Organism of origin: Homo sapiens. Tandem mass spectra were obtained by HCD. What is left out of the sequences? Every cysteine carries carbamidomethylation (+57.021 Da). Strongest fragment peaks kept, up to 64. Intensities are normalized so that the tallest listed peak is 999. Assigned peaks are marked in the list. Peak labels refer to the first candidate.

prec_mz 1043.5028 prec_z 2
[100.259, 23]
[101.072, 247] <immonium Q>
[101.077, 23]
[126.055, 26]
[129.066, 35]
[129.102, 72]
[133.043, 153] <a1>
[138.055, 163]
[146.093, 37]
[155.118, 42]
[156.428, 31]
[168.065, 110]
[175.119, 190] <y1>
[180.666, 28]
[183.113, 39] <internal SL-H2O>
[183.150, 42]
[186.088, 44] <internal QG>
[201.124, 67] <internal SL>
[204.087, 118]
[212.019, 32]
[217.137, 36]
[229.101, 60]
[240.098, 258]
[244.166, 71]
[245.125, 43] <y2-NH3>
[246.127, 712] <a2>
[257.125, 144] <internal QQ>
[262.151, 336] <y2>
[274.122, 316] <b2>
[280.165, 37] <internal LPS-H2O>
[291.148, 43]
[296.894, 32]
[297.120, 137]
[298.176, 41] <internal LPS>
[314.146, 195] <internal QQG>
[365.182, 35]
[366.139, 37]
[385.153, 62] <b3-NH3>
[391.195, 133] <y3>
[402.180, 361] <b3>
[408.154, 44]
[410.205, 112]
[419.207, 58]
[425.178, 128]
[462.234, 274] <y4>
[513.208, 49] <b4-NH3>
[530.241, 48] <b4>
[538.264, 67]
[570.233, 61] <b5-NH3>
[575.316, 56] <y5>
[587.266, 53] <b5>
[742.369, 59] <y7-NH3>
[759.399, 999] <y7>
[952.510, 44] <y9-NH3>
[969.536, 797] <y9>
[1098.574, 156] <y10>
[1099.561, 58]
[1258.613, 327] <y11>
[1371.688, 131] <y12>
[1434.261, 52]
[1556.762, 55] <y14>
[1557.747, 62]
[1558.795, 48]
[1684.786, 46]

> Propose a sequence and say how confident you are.
CLQQGQLCEPLPSLAESR, probability 0.99

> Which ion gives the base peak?
For m/z 759.399, the assignment is y7: the last 7 residues (PSLAESR), charge 1+.

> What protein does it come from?
Nicotinate phosphoribosyltransferase (NAPRT, Q6XQN6), residues 477 to 494.

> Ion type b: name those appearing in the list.
b2, b3, b4 and b5.

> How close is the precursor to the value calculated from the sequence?
The calculated value is m/z 1043.5064, and the resulting error is -3.5 ppm.